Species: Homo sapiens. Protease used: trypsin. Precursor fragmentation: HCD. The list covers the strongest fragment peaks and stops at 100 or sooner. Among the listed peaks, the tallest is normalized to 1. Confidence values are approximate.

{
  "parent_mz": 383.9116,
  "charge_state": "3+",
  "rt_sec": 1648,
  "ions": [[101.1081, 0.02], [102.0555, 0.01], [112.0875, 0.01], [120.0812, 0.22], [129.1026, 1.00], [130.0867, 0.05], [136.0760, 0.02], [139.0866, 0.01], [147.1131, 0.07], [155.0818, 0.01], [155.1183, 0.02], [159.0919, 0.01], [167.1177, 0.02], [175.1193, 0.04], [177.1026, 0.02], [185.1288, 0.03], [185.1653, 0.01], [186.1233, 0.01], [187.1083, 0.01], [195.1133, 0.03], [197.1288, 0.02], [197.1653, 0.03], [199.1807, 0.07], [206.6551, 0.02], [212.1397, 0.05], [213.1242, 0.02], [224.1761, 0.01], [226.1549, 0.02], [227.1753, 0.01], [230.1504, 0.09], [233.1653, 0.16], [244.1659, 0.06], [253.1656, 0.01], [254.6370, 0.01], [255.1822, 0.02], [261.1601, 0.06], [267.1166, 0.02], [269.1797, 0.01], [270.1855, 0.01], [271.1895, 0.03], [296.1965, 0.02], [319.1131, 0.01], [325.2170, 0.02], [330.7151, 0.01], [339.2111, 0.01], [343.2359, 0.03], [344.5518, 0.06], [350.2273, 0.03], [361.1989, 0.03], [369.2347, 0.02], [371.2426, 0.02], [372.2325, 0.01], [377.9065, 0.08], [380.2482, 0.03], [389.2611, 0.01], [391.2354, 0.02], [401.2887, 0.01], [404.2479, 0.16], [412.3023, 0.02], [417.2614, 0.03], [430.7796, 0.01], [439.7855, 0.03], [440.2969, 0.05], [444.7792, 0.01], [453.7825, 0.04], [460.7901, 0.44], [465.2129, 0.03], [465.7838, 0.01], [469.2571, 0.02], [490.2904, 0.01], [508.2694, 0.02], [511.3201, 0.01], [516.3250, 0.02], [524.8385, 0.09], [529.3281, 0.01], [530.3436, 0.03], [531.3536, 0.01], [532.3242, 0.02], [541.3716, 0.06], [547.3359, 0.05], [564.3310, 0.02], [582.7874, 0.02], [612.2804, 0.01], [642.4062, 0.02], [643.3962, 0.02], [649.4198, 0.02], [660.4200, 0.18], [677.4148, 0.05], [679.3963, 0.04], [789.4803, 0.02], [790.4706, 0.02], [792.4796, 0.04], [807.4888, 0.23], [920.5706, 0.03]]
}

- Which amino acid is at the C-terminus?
  Lysine, K.

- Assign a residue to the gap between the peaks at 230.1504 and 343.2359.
  The difference is 113.0855, which corresponds to leucine or isoleucine (L/I), residue mass 113.0841.

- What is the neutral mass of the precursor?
  The neutral mass is 1148.713 Da, from (m/z − 1.00728) × 3.

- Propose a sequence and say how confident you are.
  TKIFIRFPK (confident, 99%)

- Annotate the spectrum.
  101.11: Imm-K; 112.09: Imm-R-NH3; 120.08: Imm-F; 129.10: y1-H2O; 130.09: y1-NH3; 147.11: y1; 212.14: b2-H2O; 213.12: b2-NH3; 226.15: y2-H2O; 230.15: b2; 233.17: internal-IF-CO; 244.17: y2; 261.16: internal-IF; 330.72: y5^2; 343.24: b3; 350.23: y8^3; 371.24: b6-H2O^2; 377.91: parent-H2O^3; 380.25: b6^2; 391.24: y3; 404.25: y6^2; 417.26: internal-FIR; 444.78: b7-H2O^2; 453.78: b7^2; 460.79: y7^2; 516.33: y8-NH3^2; 524.84: y8^2; 529.33: y4-H2O; 530.34: internal-IFIR; 547.34: y4; 564.33: internal-FIRF; 643.40: y5-NH3; 660.42: y5; 807.49: y6; 920.57: y7